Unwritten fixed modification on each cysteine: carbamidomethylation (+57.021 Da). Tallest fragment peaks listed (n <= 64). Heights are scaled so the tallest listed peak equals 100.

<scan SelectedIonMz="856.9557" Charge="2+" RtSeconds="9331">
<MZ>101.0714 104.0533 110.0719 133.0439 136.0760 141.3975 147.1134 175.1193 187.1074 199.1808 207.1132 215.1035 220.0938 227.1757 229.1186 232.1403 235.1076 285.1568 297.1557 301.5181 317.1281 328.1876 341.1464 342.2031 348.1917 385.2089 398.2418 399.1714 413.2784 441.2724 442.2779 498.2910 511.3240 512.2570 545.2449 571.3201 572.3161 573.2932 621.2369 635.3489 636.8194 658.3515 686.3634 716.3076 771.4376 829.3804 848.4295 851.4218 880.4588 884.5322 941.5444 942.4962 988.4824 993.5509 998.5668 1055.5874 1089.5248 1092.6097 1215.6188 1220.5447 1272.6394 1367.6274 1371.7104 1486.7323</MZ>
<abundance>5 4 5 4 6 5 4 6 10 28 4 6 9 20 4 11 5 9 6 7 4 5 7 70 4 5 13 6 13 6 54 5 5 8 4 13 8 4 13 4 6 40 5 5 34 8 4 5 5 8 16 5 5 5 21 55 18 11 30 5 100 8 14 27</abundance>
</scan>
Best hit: ILDVGCGGGLLSEPLGR
How sure: 99%
Other contenders: none close
Modifications: only the fixed ones
Theoretical neutral mass: 1711.8927 Da
Bond coverage: 14 of 16
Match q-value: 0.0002
Neutral mass: 1711.897 Da
Residues whose order the peaks leave open: P14-L15
Annotated peaks:
m/z 175.1193: y1 +R
m/z 232.1403: y2 +G
m/z 442.2779: y4 +PL
m/z 571.3201: y5 +E
m/z 658.3515: y6 +S
m/z 771.4376: y7 +L
m/z 884.5322: y8 +L
m/z 941.5444: y9 +G
m/z 998.5668: y10 +G
m/z 1055.5874: y11 +G
m/z 1215.6188: y12 +C
m/z 1272.6394: y13 +G
m/z 636.8194: y13^2
m/z 1371.7104: y14 +V
m/z 686.3634: y14^2
m/z 1486.7323: y15 +D
m/z 227.1757: b2 +IL
m/z 342.2031: b3 +D
m/z 441.2724: b4 +V
m/z 498.2910: b5 +G
m/z 829.3804: b9
m/z 199.1808: a2
m/z 413.2784: a4
m/z 187.1074: internal DV-CO
m/z 215.1035: internal DV
m/z 229.1186: internal LD
m/z 285.1568: internal GGGL
m/z 317.1281: internal VGC
m/z 328.1876: internal LDV
m/z 385.2089: internal LDVG
m/z 133.0439: C(cam) immonium

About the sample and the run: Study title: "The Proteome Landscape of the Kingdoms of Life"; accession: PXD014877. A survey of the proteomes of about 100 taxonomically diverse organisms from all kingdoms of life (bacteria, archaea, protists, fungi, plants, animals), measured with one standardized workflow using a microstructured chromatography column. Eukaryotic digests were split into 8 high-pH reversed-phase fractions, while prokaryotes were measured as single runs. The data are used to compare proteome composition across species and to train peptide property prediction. The sample: organism: Gallus gallus; fraction: high-pH fraction 7. The protease used was trypsin. Acquisition details: instrument Q Exactive, fragmentation HCD.